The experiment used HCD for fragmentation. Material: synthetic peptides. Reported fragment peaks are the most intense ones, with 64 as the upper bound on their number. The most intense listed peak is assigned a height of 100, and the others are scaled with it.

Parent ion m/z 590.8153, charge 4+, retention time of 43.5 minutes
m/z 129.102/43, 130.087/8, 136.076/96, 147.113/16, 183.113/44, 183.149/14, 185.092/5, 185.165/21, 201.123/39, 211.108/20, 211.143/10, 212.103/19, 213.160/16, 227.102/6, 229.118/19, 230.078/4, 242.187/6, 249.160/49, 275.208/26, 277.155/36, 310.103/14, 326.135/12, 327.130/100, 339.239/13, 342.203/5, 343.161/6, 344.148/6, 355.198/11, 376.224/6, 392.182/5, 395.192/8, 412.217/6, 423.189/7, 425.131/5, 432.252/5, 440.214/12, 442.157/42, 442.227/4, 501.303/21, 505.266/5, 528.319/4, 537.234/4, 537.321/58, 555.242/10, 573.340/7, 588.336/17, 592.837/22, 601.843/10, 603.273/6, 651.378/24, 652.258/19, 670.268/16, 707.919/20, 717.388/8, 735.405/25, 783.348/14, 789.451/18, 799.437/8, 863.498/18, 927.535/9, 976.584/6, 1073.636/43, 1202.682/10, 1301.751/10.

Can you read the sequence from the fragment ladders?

Since the precursor at m/z 590.8153 has charge 4+, its neutral mass is 2359.232 Da.

y ladder, starting at 19.018 for water plus a proton, read from the C-terminus:
y1 147.113: +128.095 = K
y2 275.208: +128.095 = K
y4 501.303: +226.095 = possibly E + P (order not shown)
y5 588.336: +87.033 = S
y6 735.405: +147.069 = F
y7 863.498: +128.093 = K
y8 976.584: +113.086 = L/I
y9 1073.636: +97.052 = P
y10 1202.682: +129.046 = E
y11 1301.751: +99.069 = V
Remaining mass between the last y ion and MH+: 1058.49 = a gap (residues unknown)

b ladder (N-terminus first), start = proton (1.007):
b2 229.118: +228.111 = possibly D + L/I, or E + V, or M + P (order not shown)
b3 344.148: +115.030 = D
b5 555.242: +211.094 = possibly N + P (order not shown)
b6 670.268: +115.026 = D
b7 783.348: +113.080 = L/I

Across the two ladders, b 783.348 to the complement of y 1301.751: 276.15 = possibly L/I + Y (order not shown)

What the steps support is [228.111 Da]D[211.094 Da]DL[276.15 Da]VEPLKFS[226.095 Da]KK; they leave the rest open. L is written for L/I.

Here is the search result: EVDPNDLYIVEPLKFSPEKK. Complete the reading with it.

228.111 Da is EV, whose residues add up to 228.111.
211.094 Da is PN, whose residues add up to 211.096.
276.15 Da is YI, whose residues add up to 276.147.
226.095 Da is PE, whose residues add up to 226.095.
Whole peptide: calculated 2359.231 Da, measured 2359.232.

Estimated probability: 99%
Peak labels: 129.10 [y1-H2O], 130.09 [y1-NH3], 136.08 [imm(Y)], 147.11 [y1], 183.15 [internal PL-CO], 185.09 [internal SP], 185.17 [internal IV-CO], 201.12 [a2], 211.11 [b2-H2O], 211.14 [internal PL], 212.10 [internal PN], 213.16 [internal IV], 227.10 [internal EP], 229.12 [b2], 230.08 [internal ND], 242.19 [internal LK], 249.16 [internal LY-CO], 275.21 [y2], 277.16 [internal LY], 326.14 [b3-H2O], 327.13 [internal DPN], 339.24 [internal PLK], 342.20 [internal IVE], 343.16 [internal NDL], 344.15 [b3], 355.20 [internal PEK], 376.22 [internal YIV], 392.18 [internal DLY], 423.19 [b4-H2O], 432.25 [y7^2], 440.21 [internal PNDL], 442.16 [internal DPND], 442.23 [internal SPEK], 501.30 [y4], 505.27 [internal DLYI], 528.32 [y9-H2O^2], 537.23 [b5-H2O], 537.32 [y9^2], 555.24 [b5], 573.34 [internal PLKFS], 588.34 [y5], 592.84 [y10-H2O^2], 601.84 [y10^2], 603.27 [internal PNDLY], 651.38 [y11^2], 652.26 [b6-H2O], 670.27 [b6], 707.92 [y12^2], 717.39 [y6-H2O], 735.41 [y6], 783.35 [b7], 789.45 [y13^2], 863.50 [y7], 976.58 [y8], 1073.64 [y9], 1202.68 [y10], 1301.75 [y11]